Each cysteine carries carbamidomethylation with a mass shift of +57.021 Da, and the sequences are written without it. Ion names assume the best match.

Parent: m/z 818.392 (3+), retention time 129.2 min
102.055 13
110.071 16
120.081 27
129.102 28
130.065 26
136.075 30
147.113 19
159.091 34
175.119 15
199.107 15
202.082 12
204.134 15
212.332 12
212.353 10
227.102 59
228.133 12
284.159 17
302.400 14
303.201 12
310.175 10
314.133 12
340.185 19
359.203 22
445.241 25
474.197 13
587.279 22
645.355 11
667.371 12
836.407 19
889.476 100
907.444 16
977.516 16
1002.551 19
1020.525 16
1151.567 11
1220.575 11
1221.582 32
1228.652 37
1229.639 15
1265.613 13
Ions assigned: y1 147.113 | y2 204.134 | y3 303.201 | y6 645.355 | y8 889.476 | y8++ 445.241 | y9 1002.551 | y11 1228.652 | b2 202.082 | y1-H2O 129.102 | internal SPE 314.133 | internal PEL 340.185 | internal PFDN 474.197 | internal PFDNI 587.279 | E immonium 102.055 | F immonium 120.081 | W immonium 159.091 | y11 M+1 1229.639
What it could be: {"NSGATFTEGSWSPELPFDNIVGK": 0.90}
Elemental formula: C110H161N27O37
Matched intensity: 52%
Measured neutral mass: 2452.154 Da
Order not shown by the fragments: N1-S2, G3-S12, P13-E14, P16-F17, D18-I20

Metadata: The study covers Mus musculus and Rattus norvegicus. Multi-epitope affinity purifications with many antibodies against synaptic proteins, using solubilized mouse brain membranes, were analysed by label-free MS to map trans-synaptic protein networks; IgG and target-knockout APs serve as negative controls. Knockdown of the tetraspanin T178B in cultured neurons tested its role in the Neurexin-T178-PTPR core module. Recorded for this sample: material: brain membrane fraction; treatment: none (input membranes); method: Q Exactive HF-X, HCD top25. The digest was prepared with trypsin. Note that fragmentation was by HCD.